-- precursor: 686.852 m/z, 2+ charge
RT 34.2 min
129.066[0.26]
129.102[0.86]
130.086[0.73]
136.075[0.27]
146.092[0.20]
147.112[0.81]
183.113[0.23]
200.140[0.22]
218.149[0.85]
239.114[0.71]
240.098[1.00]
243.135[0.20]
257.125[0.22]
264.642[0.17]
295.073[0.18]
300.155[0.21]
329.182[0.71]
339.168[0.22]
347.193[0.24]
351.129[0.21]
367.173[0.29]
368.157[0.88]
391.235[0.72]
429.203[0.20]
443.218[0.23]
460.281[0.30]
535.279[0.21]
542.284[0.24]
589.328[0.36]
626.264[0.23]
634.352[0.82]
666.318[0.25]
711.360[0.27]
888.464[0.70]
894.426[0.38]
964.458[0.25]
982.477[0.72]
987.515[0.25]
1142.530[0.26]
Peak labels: b2-NH3 240.10 | b3-H2O 368.16 | y1-H2O 129.10 | y2 218.15 | y1 147.11 | y1-NH3 130.09 | b2-H2O 239.11 | y3-H2O 329.18 | y8 888.46 | y5 589.33 | y4 460.28 | y3 347.19 | y2-H2O 200.14 | b2 257.13 | VEA internal 300.16 | EL internal 243.14
Matches:
- QQQ(+0.98)VEAVELEAK, favoured, 70%
- QQQVEAVELEAK via the M+1 peak, outside chance, 25%
Source protein: Kinectin (KTN1, Q86UP2)
Residues: 1062-1073
Organism: Homo sapiens

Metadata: The sample analysed here came from Homo sapiens. The sample: strain: HCA2-hTert; material: primary fibroblasts; genotype: wild type; treatment: heavy SILAC labeling (13C6 Arg, 13C6 Lys); time: 0 days of labeling; medium: SILAC MEM with 15% dialyzed FBS; setting: confluent quiescent culture. Enzymatic digestion was performed using trypsin. Acquired with HCD fragmentation.